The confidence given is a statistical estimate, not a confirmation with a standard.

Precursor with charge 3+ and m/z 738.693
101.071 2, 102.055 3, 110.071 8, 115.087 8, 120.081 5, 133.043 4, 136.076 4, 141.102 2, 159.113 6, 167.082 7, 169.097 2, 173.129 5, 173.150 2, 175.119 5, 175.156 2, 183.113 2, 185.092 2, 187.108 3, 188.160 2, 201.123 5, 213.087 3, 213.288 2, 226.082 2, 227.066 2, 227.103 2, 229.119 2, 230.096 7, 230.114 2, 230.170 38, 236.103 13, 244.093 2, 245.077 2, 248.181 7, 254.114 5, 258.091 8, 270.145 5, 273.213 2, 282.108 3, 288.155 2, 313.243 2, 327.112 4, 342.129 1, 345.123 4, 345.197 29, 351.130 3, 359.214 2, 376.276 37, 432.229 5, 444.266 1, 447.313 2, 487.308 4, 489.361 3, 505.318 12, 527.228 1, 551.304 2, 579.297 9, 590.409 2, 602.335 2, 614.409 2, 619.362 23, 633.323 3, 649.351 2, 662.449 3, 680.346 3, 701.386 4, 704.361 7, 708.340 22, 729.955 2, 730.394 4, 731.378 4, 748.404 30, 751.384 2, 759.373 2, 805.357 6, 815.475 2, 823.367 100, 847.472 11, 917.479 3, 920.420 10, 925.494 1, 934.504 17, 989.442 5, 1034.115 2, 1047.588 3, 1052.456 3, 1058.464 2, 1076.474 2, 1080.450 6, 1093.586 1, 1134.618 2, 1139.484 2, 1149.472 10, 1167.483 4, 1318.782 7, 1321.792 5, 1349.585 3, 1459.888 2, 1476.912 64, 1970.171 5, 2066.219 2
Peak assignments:
102.055: imm. E
120.081: imm. F
133.043: imm. C(cam)
159.113: int(SV-CO)
169.097: int(SV-H2O)
173.129: int(SL-CO)
183.113: int(SL-H2O)
185.092: int(DP-CO)
187.108: int(SV)
201.123: int(SL)
213.087: int(DP)
226.082: int(EN-H2O)
227.066: int(ED-H2O)
229.119: int(VE)
230.096: int(PC[+57.0215]-CO)
230.170: whole tag
244.093: int(EN)
245.077: int(ED)
258.091: int(PC[+57.0215])
270.145: int(SLS-H2O)
288.155: int(SLS)
327.112: int(PC[+57.0215]S-H2O)
342.129: int(EDP)
345.123: int(PC[+57.0215]S)
345.197: b1
376.276: y1
432.229: b2
487.308: y2-H2O
505.318: y2
551.304: a3
579.297: b3
602.335: y3-NH3
619.362: y3
680.346: a4
708.340: b4
730.394: y4-H2O
731.378: y4-NH3
748.404: y4
805.357: b5-H2O
823.367: b5
847.472: y5
917.479: y6-NH3
920.420: b6
934.504: y6
1047.588: y7
1052.456: a7
1080.450: b7
1134.618: y8
1139.484: a8
1149.472: b8-H2O
1167.483: b8
1349.585: b10-H2O
Potential peptides:
1. [+229.1629]-N[+0.9840]SFEDPC[+57.0215]SLSVENEK[+229.1629] (0.99)
Molecular formula: C88[13C]8H150N20[15N]2O35S
Calculated monoisotopic mass: 2213.0564 Da
Explained intensity: 68%
Backbone bonds with an ion: 14 of 14
Measured neutral mass: 2213.057 Da

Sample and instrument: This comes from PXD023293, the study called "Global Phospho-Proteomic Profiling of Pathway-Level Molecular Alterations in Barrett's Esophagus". Source organism: Homo sapiens. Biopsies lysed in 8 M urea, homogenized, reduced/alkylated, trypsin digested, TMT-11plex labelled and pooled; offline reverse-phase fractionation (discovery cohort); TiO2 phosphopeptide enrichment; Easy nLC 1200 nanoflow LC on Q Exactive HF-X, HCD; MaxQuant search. Recorded for this sample: material: esophageal biopsy; multiplexed: Barrett's esophagus, paired adjacent normal and non-Barrett's control biopsies. Enzyme: trypsin. The experiment used Q Exactive HF-X as its mass spectrometer. Processing: isotope clusters collapsed and converted to charge 1; other peaks left as measured.